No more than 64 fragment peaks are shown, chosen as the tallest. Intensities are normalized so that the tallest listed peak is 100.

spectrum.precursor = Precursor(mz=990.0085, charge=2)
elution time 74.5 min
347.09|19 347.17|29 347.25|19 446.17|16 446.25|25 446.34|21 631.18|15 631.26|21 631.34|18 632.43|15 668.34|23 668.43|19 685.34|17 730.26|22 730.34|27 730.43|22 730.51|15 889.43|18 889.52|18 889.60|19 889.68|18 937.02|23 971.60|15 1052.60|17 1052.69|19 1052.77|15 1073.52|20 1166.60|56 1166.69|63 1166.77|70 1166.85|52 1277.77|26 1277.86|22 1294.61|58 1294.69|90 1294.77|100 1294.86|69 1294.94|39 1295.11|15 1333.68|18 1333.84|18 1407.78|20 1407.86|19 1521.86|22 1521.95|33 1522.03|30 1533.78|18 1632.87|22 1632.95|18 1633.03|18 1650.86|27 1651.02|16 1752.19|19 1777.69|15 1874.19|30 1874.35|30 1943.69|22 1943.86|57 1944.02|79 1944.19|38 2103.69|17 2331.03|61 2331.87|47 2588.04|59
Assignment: LNTENIQNYEQSVVLSK, secure, 99%
Mods: none | Chemical formula: C85H139N23O31 | Theoretical neutral mass: 1978.0007 Da | Error: +0.9 ppm | Bond coverage: 10 of 16 | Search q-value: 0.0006 | Residues whose order the peaks leave open: L1-N2, E10-V13, L15-K17
Ions assigned:
347.17 → y_3
446.25 → y_4
668.34 → b_6-NH3
685.34 → b_6
889.60 → y_8
1052.69 → y_9
1073.52 → b_9-NH3
1166.77 → y_10
1277.77 → y_11-NH3
1294.77 → y_11
1407.78 → y_12
1521.95 → y_13
1533.78 → b_13
1632.87 → b_14
1650.86 → y_14
1752.19 → y_15

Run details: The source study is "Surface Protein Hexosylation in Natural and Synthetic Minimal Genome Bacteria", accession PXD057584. The study covers Mycoplasmoides genitalium G37 and Mycoplasma mycoides subsp. capri str. GM12. Recorded for this sample: strain: JCVI-Syn3A; material: membrane-enriched cell fraction; genotype: synthetic minimal genome; medium: SP4 medium with 3 mg/mL maltose; time: stationary phase; extract: trypsin/Lys-C digest, C18 cleanup. The digestion used trypsin. Measurements were performed with LTQ Orbitrap Velos Pro as the instrument. Low-resolution MS/MS; allow 0.5 m/z on fragment masses.